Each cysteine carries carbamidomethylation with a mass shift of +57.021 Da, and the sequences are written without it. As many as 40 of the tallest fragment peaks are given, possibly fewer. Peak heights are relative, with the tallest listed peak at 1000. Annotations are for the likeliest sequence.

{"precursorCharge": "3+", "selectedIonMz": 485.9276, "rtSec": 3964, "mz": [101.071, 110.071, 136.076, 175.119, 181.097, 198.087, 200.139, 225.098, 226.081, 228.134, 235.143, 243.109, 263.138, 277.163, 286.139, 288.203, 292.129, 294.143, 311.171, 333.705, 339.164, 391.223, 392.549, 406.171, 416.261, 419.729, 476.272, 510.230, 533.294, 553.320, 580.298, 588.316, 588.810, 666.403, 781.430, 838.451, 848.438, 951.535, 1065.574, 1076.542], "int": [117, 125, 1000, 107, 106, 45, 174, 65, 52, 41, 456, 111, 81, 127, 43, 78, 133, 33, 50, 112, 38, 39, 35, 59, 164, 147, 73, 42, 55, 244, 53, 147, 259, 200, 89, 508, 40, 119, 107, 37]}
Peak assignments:
175.119 → y1
288.203 → y2
416.261 → y3
553.320 → y4
277.163 → y4^2
666.403 → y5
333.705 → y5^2
781.430 → y6
391.223 → y6^2
838.451 → y7
419.729 → y7^2
951.535 → y8
476.272 → y8^2
1065.574 → y9
533.294 → y9^2
263.138 → b2
588.316 → y10-H2O^2
588.810 → y10-NH3^2
235.143 → a2
200.139 → internal NI-CO
228.134 → internal NI
243.109 → internal QN
286.139 → internal IGD
292.129 → internal YQ
406.171 → internal YQN
101.071 → imm Q
110.071 → imm H
136.076 → imm Y
Peptide matches: {"VYQNIGDIHQIR": "near certain, 99%"}
Modified residues: none
Calculated mass: 1454.7630 Da
Share of listed intensity explained: 89%
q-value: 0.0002
Observed mass: 1454.761 Da
Order not shown by the fragments: V1-Y2

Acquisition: Sample from Aedes aegypti aegypti. Experimental condition: material: eggshell from mature ovarian follicles; extract: 6 M guanidine hydrochloride extraction, gel band; time: 4 days after blood meal. Protease: trypsin. Source instrument: Q Exactive Plus.